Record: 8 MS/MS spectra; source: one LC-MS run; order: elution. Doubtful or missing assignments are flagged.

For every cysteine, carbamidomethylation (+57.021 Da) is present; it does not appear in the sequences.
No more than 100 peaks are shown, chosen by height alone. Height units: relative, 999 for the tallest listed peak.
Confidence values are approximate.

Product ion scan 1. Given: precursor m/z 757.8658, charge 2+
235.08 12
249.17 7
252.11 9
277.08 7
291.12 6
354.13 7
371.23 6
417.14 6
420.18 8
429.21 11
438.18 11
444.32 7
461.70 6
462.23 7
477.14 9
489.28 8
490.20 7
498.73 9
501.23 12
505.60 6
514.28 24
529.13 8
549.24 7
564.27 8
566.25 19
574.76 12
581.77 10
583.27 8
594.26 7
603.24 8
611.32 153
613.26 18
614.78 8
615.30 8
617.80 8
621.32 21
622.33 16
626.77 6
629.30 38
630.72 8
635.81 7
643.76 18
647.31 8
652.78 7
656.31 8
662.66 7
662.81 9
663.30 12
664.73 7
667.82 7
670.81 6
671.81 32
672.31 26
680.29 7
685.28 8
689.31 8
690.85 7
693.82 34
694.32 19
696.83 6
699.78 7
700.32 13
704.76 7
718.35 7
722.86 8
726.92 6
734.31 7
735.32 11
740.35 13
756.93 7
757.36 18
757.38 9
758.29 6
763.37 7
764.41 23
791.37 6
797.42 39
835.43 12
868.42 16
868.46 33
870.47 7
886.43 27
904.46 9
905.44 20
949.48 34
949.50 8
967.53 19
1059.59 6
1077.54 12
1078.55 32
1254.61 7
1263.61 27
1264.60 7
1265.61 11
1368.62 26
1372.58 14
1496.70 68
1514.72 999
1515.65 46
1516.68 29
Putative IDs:
#1 HNWQNAAAAYAAAR	fairly confident, 90%
Theoretical neutral mass: 1513.7175 Da | Explained intensity: 8% | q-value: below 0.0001 | From protein: UDP-N-acetylmuramoylalanine--D-glutamate ligase (murD, B8H096) | Residues whose order the peaks leave open: H1-N2, A7-A13
Ions assigned: {"235.08": "b(2)-NH3", "252.11": "b(2)", "438.18": "b(3)", "566.25": "b(4)", "626.77": "b(12)-NH3^2", "670.81": "b(13)^2", "680.29": "b(5)", "734.31": "b(6)-NH3", "764.41": "y(8)", "835.43": "y(9)", "949.48": "y(10)", "1077.54": "y(11)", "1263.61": "y(12)"}

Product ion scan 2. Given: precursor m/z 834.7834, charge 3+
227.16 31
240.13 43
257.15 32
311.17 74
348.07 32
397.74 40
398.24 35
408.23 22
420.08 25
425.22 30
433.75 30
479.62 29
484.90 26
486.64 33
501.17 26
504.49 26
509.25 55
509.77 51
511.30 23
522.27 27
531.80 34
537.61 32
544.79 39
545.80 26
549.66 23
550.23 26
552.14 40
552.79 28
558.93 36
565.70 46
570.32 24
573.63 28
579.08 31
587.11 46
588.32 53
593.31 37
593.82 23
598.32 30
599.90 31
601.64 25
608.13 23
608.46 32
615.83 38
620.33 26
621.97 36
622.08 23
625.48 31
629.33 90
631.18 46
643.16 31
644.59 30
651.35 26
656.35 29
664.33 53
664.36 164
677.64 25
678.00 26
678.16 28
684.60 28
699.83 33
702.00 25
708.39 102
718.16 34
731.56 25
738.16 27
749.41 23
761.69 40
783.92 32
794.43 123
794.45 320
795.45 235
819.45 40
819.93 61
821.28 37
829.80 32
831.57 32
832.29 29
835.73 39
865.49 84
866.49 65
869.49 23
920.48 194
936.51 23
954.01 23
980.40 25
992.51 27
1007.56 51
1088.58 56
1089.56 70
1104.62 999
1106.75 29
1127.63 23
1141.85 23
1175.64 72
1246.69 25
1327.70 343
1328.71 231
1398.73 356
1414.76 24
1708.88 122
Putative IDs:
#1 TPGGSRHAPPVQAAAAPSFQLISNK	fairly confident, 90%
Theoretical neutral mass: 2501.3139 Da | Explained intensity: 37% | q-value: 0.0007 | From protein: Ribosomal RNA small subunit methyltransferase H (rsmH, A0A258DD82) | Residues whose order the peaks leave open: T1-Q12, A16-P17, S18-K25
Ions assigned: {"588.32": "y(11)^2", "593.31": "b(12)^2", "620.33": "b(13)-NH3^2", "664.36": "b(14)^2", "783.92": "b(17)^2", "936.51": "y(8)", "1104.62": "y(10)", "1175.64": "y(11)", "1246.69": "y(12)", "1327.70": "b(14)", "1328.71": "b(14) isotope", "1398.73": "b(15)"}

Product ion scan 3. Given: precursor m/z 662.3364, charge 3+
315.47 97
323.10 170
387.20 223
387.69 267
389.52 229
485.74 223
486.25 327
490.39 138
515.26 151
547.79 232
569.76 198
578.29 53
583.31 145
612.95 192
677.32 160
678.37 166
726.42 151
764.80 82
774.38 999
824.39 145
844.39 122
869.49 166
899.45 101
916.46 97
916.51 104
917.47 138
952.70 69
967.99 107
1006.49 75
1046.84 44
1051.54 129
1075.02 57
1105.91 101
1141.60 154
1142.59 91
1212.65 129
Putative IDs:
#1 QLKAELDGDVAAPTGEQSR	tentative, 60%
#2 other	tentative, 40%
Ions assigned: {"387.69": "y(7)^2", "485.74": "b(9)^2", "677.32": "y(6)", "774.38": "y(7)", "916.46": "y(9)", "1051.54": "b(10)-H2O"}

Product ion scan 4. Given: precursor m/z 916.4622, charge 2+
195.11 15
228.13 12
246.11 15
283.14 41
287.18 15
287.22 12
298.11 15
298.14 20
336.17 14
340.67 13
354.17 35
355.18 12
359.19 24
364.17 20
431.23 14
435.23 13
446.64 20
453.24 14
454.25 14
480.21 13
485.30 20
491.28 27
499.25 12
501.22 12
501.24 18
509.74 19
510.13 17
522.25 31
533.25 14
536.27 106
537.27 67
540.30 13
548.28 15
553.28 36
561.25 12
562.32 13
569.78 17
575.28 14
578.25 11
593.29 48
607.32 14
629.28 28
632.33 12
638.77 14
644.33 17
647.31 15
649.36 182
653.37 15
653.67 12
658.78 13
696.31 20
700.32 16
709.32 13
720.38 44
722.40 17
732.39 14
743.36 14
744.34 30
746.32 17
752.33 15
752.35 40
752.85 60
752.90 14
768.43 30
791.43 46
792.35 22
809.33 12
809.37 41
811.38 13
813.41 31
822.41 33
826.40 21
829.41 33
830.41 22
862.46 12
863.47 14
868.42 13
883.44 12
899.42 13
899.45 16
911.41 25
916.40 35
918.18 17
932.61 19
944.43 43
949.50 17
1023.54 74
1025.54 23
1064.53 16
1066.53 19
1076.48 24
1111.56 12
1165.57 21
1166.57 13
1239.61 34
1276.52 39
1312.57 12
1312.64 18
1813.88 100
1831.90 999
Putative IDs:
#1 STGLYATDPILAQHGCK	fairly confident, 90%
Theoretical neutral mass: 1830.8934 Da | Explained intensity: 42% | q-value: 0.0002 | From protein: Phosphomannomutase/phosphoglucomutase (CCNA_02347, A0A0H3CAF5) | Residues whose order the peaks leave open: S1-T2, P9-I10, G15-K17
Ions assigned: {"246.11": "b(3)", "359.19": "b(4)", "364.17": "y(3)", "501.22": "y(4)", "522.25": "b(5)", "569.78": "y(10)^2", "575.28": "b(6)-H2O", "593.29": "b(6)", "629.28": "y(5)", "647.31": "y(12)-NH3^2", "700.32": "y(6)", "809.37": "b(8)", "813.41": "y(7)", "822.41": "y(15)^2", "1023.54": "y(9)", "1239.61": "y(11)", "1831.90": "precursor"}

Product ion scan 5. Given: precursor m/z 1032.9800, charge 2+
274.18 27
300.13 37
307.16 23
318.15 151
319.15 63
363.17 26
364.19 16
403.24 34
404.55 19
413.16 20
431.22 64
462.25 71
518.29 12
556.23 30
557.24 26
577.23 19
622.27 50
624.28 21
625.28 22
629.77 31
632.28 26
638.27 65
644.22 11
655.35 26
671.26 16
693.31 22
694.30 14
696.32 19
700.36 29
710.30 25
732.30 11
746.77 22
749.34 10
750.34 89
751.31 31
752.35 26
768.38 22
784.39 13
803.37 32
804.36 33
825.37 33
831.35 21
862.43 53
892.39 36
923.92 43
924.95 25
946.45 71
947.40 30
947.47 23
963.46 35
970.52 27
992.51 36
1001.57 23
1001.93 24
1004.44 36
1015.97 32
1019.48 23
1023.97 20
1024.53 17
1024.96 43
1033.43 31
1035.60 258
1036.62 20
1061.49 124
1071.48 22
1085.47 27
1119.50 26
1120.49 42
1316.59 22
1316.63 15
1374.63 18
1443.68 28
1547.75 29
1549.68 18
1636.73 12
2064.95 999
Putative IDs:
#1 M(ox)AVISNDGSIDPVGACVGMR	fairly confident, 90%
Theoretical neutral mass: 2063.9438 Da | Explained intensity: 48% | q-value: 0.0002 | From protein: Transcription termination/antitermination protein NusA (nusA, A0A0H3C3M7) | Residues whose order the peaks leave open: M1-V3, I4-G8, S9-I10, P12-V13, V17-R20
Ions assigned: {"300.13": "b(3)-H2O", "318.15": "b(3)", "462.25": "y(4)", "622.27": "y(5)", "693.31": "y(6)", "694.30": "y(6) isotope", "750.34": "y(7)", "804.36": "b(8)", "946.45": "y(9)", "1023.97": "precursor-H2O^2", "1061.49": "y(10)", "1119.50": "b(11)", "1443.68": "b(15)", "2064.95": "precursor"}

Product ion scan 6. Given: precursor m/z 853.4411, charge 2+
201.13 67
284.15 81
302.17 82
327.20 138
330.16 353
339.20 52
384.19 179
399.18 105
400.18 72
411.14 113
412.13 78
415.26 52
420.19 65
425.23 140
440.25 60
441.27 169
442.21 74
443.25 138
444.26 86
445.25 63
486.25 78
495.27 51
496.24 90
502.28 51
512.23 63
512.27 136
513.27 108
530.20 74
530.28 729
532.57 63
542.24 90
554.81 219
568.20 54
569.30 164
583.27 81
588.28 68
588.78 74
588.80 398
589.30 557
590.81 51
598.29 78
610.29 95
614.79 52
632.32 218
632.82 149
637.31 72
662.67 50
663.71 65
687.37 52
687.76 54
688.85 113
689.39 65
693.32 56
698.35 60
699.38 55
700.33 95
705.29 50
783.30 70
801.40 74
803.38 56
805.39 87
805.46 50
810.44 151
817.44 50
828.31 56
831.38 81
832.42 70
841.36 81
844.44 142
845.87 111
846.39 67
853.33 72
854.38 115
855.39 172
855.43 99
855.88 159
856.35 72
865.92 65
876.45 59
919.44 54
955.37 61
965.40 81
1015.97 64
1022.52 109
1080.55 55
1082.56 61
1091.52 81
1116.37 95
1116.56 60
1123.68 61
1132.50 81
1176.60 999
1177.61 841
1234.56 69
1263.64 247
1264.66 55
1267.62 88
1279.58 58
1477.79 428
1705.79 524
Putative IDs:
#1 DITLSPGPDAGLEPAPR	fairly confident, 90%
Theoretical neutral mass: 1704.8683 Da | Explained intensity: 34% | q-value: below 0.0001 | From protein: MarR-family transcriptional regulator (CCNA_03210, A0A0H3CE90) | Residues whose order the peaks leave open: D1-T3, P6-G7, P8-D9, A10-L12, E13-R17
Ions assigned: {"302.17": "a(3)", "330.16": "b(3)", "443.25": "b(4)", "512.27": "b(5)-H2O", "530.28": "b(5)", "569.30": "y(5)", "583.27": "PDAGLE internal", "588.80": "y(12)^2", "589.30": "y(12)^2 isotope", "632.32": "y(13)^2", "632.82": "y(13)^2 isotope", "688.85": "y(14)^2", "810.44": "y(8)", "1022.52": "y(10)", "1176.60": "y(12)"}

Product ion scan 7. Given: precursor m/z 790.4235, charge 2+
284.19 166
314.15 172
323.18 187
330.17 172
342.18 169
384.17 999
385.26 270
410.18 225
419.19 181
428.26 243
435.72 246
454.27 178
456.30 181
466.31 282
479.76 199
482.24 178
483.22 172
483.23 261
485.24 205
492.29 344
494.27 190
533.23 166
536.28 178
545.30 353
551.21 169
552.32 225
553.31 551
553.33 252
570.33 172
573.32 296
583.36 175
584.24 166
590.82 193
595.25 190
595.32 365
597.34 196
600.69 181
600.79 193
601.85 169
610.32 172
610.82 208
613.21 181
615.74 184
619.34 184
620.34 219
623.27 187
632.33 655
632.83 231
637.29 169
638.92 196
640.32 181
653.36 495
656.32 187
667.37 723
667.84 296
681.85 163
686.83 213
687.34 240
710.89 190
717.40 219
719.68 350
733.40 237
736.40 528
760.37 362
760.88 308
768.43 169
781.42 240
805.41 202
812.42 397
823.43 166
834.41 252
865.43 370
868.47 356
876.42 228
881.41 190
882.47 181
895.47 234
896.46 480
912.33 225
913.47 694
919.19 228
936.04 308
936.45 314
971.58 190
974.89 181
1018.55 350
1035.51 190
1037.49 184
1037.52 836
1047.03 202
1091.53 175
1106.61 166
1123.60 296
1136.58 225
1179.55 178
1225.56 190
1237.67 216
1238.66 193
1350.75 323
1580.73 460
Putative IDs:
#1 ALVQGQTNTPLGGLNP	confident, 99%
Theoretical neutral mass: 1578.8366 Da | Explained intensity: 21% | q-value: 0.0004 | Residues whose order the peaks leave open: A1-V3, Q4-Q6, N15-P16
Ions assigned: {"284.19": "b(3)", "342.18": "GGLN internal", "553.31": "y(6)-NH3", "570.33": "y(6)", "597.34": "b(6)", "667.37": "y(7)", "768.43": "y(8)", "781.42": "precursor-H2O^2", "812.42": "b(8)", "865.43": "y(9)-NH3", "882.47": "y(9)", "895.47": "b(9)-H2O", "896.46": "b(9)-NH3", "913.47": "b(9)", "1123.60": "b(11)", "1237.67": "b(13)", "1350.75": "b(14)"}

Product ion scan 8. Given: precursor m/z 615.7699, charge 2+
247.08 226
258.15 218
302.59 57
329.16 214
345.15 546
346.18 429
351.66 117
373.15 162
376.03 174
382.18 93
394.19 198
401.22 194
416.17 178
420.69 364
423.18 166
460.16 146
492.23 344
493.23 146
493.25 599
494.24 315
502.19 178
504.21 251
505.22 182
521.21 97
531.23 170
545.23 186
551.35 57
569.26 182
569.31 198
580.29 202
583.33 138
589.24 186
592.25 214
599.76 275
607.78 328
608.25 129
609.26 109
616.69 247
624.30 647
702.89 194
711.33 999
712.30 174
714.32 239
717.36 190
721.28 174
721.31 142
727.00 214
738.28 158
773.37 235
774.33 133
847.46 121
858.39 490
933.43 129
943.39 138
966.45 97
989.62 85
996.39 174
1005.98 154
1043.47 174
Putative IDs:
#1 (pyro)-QGGFFSMFGGGR	fairly confident, 90%
Theoretical neutral mass: 1229.5288 Da | Explained intensity: 34% | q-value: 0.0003 | From protein: Cell division protein FtsZ (ftsZ, B8H080) | Residues whose order the peaks leave open: Q1-F4, G9-R12
Ions assigned: {"329.16": "y(4)-NH3", "346.18": "y(4)", "373.15": "b(4)", "382.18": "FFS internal", "420.69": "y(8)-H2O^2", "493.25": "y(5)", "589.24": "b(6)-H2O", "624.30": "y(6)", "711.33": "y(7)", "721.28": "b(7)-NH3", "738.28": "b(7)", "858.39": "y(8)"}

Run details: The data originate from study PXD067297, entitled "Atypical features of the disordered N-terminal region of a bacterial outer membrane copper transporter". The sample derives from Caulobacter vibrioides NA1000. Experimental condition: strain: NA1000; medium: PYE. Protease used: trypsin. The peptides were measured on timsTOF Pro.